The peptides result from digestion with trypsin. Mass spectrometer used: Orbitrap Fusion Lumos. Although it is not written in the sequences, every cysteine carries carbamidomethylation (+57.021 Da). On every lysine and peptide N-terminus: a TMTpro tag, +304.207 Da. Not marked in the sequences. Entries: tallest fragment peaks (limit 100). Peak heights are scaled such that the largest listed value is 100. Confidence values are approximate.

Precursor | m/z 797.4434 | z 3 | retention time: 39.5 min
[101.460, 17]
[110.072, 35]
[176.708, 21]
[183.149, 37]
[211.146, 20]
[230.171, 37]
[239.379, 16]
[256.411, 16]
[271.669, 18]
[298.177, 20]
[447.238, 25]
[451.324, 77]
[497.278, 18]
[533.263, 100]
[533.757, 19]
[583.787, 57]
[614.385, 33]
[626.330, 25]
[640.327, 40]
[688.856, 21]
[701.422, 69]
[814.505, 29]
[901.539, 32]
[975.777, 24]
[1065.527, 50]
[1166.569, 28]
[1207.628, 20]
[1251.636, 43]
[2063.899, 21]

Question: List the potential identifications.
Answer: RSTEDGDTLPLSLSYK - 0.99

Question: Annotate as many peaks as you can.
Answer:
* 183.149 = internal LP-CO
* 211.146 = internal LP
* 298.177 = internal PLS
* 447.238 = b5++
* 451.324 = y1
* 533.263 = b7++
* 583.787 = b8++
* 614.385 = y2
* 640.327 = b9++
* 688.856 = b10++
* 701.422 = y3
* 814.505 = y4
* 901.539 = y5
* 1065.527 = b7
* 1166.569 = b8

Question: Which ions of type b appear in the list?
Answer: b5, b7, b8, b9 and b10.

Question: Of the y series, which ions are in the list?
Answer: y1, y2, y3, y4 and y5.

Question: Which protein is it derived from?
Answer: Diphosphomevalonate decarboxylase (Mvd, Q99JF5), residues 95 to 110.